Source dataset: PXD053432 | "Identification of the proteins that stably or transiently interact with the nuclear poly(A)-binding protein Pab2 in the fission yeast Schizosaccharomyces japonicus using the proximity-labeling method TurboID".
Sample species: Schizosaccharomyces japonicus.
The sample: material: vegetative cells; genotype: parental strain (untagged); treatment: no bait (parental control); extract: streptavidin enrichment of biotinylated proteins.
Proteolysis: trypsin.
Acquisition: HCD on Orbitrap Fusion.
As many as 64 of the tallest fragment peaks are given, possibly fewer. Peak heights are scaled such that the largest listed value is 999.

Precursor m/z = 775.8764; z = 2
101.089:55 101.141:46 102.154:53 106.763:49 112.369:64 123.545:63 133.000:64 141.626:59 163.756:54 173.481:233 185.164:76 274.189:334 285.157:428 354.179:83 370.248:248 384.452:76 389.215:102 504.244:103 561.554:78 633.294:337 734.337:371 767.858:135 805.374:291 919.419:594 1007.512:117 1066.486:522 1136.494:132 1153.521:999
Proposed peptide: IGNLSFNATEDDVR - near certain
Mods: none
Elemental formula: C65H103N19O25
Monoisotopic mass: 1549.7372 Da
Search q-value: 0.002
Protein match: RRM domain-containing protein (gar2, B6JV57)
Species: Schizosaccharomyces japonicus
Observed mass: 1549.738 Da
Peptide ends: one end was not made by the enzyme
Residues the ladder does not order: I1-N3, V13-R14
Labelled peaks:
274.189: y2
285.157: b3
389.215: y3
504.244: y4
633.294: y5
734.337: y6
805.374: y7
919.419: y8
1066.486: y9
1136.494: y10-NH3
1153.521: y10